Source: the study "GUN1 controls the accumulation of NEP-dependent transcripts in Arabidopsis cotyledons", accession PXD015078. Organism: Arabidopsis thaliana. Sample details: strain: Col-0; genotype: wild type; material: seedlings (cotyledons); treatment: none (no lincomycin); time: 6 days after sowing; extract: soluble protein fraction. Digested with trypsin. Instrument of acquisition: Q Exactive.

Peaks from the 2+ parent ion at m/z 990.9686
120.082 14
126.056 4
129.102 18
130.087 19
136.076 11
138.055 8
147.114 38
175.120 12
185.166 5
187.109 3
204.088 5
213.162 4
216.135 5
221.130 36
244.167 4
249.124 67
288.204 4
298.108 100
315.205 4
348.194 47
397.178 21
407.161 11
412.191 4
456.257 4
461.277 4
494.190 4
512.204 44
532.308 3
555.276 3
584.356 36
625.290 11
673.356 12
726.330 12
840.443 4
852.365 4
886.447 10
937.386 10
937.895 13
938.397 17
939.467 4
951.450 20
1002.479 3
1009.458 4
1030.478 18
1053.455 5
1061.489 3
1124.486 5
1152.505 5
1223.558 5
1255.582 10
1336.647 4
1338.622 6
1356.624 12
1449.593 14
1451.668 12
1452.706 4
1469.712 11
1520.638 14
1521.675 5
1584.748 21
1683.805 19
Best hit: TFVIASNC[+57.0215]HPQTIDVC[+47.9847]K 0.90
Modifications: carbamidomethylation on C8 and trioxidation on C16; Elemental formula: C83H133N23O29S2; Error: +7.3 ppm; Precursor neutral mass: 1979.923 Da; Order taken from the database: T1-F2, S6-H9, P10-Q11
Interpreted peaks:
m/z 120.082: immonium F
m/z 129.102: y1-H2O
m/z 130.087: y1-NH3
m/z 147.114: y1
m/z 185.166: int VI-CO
m/z 213.162: int VI
m/z 221.130: a2
m/z 249.124: b2
m/z 298.108: y2
m/z 348.194: b3
m/z 397.178: y3
m/z 461.277: b4
m/z 494.190: y4-H2O
m/z 512.204: y4
m/z 532.308: b5
m/z 555.276: int PQTID
m/z 625.290: y5
m/z 726.330: y6
m/z 951.450: y8
m/z 1002.479: a9
m/z 1030.478: b9
m/z 1255.582: b11
m/z 1338.622: b12-H2O
m/z 1356.624: b12
m/z 1449.593: y12
m/z 1452.706: b13-NH3
m/z 1469.712: b13
m/z 1520.638: y13
m/z 1584.748: b14
m/z 1683.805: b15